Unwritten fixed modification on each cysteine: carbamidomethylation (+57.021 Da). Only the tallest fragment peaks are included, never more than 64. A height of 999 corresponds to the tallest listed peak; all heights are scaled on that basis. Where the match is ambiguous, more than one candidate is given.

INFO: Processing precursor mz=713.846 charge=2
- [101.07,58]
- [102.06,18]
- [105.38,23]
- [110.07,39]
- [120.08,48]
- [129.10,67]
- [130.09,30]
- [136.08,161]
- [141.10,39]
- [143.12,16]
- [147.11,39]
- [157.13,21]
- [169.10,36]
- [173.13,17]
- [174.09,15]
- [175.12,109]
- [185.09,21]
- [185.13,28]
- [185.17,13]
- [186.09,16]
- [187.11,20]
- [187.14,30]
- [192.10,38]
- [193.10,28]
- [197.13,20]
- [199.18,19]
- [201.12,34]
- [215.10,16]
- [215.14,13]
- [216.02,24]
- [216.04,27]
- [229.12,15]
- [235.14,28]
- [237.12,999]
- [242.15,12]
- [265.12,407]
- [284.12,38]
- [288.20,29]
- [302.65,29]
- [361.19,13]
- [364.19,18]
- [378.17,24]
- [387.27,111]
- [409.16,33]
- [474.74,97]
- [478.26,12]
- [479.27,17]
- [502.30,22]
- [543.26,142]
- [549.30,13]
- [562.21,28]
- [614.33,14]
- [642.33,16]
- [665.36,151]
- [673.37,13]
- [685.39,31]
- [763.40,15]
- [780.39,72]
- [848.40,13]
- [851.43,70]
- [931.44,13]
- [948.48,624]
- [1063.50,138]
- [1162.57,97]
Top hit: TYVDPADYDVLR (0.99)
Mods: none; Formula: C64H95N15O22; Theoretical neutral mass: 1425.6776 Da; Share of listed intensity explained: 74%; Bonds covered: 10 of 11; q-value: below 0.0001; From protein: Expressed conserved protein (EmuJ_000180300, A0A087W0I5); Protein's organism: Echinococcus multilocularis
Annotated peaks: 136.08 [Imm-Y], 141.10 [internal PA-CO], 169.10 [internal PA], 175.12 [y1], 187.11 [internal VD-CO], 215.10 [internal VD], 237.12 [a2], 265.12 [b2], 284.12 [internal DPA], 288.20 [y2], 364.19 [b3], 378.17 [internal YVD], 387.27 [y3], 474.74 [y8^2], 502.30 [y4], 665.36 [y5], 780.39 [y6], 851.43 [y7], 948.48 [y8], 1063.50 [y9], 1162.57 [y10]

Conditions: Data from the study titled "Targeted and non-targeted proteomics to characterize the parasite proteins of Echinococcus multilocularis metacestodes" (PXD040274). Taxon: Echinococcus multilocularis. Experimental condition: material: metacestode vesicle tissue; method: nanoLC C18, Q Exactive, data-dependent label-free. enzyme=trypsin. Dissociation method: HCD.